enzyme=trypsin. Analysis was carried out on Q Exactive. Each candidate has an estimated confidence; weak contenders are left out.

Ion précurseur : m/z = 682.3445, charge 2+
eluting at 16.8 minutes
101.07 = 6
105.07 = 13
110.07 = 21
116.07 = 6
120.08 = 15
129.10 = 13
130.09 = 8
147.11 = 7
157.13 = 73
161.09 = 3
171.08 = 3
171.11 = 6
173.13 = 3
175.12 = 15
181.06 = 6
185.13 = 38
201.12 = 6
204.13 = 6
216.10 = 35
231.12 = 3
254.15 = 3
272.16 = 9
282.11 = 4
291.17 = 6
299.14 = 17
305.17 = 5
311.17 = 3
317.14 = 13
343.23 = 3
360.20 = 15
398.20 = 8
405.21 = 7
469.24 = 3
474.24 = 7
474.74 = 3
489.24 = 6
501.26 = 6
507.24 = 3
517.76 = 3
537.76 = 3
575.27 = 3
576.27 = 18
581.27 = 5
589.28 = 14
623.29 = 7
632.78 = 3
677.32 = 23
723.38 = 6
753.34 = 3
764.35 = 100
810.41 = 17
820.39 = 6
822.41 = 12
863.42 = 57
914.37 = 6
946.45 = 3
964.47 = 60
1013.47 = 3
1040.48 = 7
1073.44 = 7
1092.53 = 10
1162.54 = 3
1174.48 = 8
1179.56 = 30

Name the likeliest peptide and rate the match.
1. AISQTVSTSEGGAR	very strong

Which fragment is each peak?
y1 (175.12) | y4 (360.20) | y5 (489.24) | y6 (576.27) | y7 (677.32) | y8 (764.35) | y9 (863.42) | y10 (964.47) | y11 (1092.53) | y12 (1179.56) | b2 (185.13) | b3 (272.16) | b5 (501.26) | y10-H2O (946.45) | y11-H2O++ (537.76) | y12-NH3 (1162.54) | y12-H2O++ (581.27) | b3-H2O (254.15) | a2 (157.13) | int. IS-CO (173.13) | int. IS (201.12) | int. SQ (216.10) | int. SQT-H2O (299.14) | int. SQT (317.14) | imm. Q (101.07)

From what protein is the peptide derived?
Methyl-accepting chemotaxis protein (MXAN_1414, Q1DCF2), residues 505 to 518.

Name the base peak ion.
The ion observed at m/z 764.35 is y8. It represents the last 8 residues (STSEGGAR), charge 1+.

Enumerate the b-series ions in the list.
b2, b3 and b5.